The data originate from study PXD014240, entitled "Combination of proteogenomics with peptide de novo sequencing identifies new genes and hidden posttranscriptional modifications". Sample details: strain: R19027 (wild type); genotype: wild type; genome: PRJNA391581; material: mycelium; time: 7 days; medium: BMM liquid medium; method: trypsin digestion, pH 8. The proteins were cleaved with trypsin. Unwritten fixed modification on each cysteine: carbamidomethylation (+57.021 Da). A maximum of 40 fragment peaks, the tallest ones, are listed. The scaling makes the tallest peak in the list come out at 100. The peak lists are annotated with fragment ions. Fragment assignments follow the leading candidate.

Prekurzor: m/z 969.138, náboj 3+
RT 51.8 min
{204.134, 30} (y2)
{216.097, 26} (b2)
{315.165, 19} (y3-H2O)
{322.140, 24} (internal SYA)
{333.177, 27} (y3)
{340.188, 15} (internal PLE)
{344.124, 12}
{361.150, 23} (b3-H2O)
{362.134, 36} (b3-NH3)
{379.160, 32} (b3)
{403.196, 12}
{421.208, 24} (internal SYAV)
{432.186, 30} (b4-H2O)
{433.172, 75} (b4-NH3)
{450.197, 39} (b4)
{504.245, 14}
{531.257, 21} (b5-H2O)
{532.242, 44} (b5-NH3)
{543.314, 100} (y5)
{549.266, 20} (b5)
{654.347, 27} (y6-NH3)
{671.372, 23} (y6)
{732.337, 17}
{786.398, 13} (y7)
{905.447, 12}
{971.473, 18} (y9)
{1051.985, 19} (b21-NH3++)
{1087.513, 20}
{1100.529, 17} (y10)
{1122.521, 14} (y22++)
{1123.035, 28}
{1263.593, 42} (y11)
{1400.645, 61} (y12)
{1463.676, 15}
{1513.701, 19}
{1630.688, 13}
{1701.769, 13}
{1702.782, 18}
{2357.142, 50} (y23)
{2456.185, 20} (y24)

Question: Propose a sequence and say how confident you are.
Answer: QSYAVIAASGANASTLHYEANDQPLEGK - 99%

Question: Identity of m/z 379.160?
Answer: What appears at m/z 379.160 is b3, namely the first 3 residues (QSY), charge 1+.

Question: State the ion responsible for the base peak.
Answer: That's y5 at m/z 543.314, in other words the last 5 residues (PLEGK), charge 1+.

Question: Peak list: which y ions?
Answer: y2, y3, y5, y6, y7, y9, y10, y11, y12, y22, y23 and y24.